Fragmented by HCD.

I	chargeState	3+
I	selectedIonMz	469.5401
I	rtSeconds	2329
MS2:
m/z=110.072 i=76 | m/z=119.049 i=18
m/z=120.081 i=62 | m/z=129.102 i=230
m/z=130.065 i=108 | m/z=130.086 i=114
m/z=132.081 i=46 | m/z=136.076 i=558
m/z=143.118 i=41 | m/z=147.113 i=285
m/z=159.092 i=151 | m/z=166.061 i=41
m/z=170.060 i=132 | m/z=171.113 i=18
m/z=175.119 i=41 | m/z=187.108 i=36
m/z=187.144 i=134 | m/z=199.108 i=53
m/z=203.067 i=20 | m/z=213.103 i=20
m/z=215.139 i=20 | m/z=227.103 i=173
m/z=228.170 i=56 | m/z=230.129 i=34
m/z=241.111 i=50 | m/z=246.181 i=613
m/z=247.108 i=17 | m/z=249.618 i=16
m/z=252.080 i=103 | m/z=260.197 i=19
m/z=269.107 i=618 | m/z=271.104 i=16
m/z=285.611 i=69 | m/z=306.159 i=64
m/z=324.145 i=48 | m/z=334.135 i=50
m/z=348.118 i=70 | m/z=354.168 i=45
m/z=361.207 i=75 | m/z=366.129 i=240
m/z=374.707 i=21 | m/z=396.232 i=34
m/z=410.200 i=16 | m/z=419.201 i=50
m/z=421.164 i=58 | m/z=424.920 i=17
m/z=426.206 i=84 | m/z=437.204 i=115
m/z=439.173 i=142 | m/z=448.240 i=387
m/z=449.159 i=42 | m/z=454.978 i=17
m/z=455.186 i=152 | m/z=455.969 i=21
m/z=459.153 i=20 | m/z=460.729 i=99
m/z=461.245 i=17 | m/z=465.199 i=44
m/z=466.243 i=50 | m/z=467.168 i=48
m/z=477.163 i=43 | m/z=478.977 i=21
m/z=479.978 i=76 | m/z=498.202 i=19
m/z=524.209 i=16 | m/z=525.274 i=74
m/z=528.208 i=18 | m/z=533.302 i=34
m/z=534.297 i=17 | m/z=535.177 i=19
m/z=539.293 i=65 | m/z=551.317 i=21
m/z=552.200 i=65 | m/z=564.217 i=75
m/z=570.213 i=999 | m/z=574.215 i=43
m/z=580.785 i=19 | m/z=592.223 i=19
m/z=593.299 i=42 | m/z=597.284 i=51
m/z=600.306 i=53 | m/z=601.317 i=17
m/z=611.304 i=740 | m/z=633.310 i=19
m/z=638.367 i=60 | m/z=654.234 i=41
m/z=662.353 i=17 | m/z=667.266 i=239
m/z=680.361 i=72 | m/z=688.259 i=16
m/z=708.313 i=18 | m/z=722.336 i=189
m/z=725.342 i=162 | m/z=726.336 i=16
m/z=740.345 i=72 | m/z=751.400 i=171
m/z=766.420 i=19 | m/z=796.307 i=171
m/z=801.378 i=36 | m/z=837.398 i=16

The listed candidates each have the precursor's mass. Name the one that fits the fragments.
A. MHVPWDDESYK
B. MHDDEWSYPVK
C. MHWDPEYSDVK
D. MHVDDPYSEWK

Result: C, MHWDPEYSDVK.

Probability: 0.99
Annotation: imm H at 110.072, y1-H2O at 129.102, y1-NH3 at 130.086, imm Y at 136.076, y1 at 147.113, imm W at 159.092, PE-CO internal at 199.108, SD internal at 203.067, PE internal at 227.103, y2-H2O at 228.170, a2 at 241.111, y2 at 246.181, b2 at 269.107, b4^2+ at 285.611, y5^2+ at 306.159, HW internal at 324.145, b5^2+ at 334.135, YSD-H2O internal at 348.118, y3 at 361.207, YSD internal at 366.129, y7-H2O^2+ at 410.200, y7^2+ at 419.201, HWD internal at 439.173, y4 at 448.240, b3 at 455.186, YSDV internal at 465.199, WDPE internal at 528.208, b4-H2O at 552.200, b4 at 570.213, PEYSD internal at 592.223, y5-H2O at 593.299, y5 at 611.304, b5 at 667.266, y6-H2O at 722.336, y6 at 740.345, b6 at 796.307, y7 at 837.398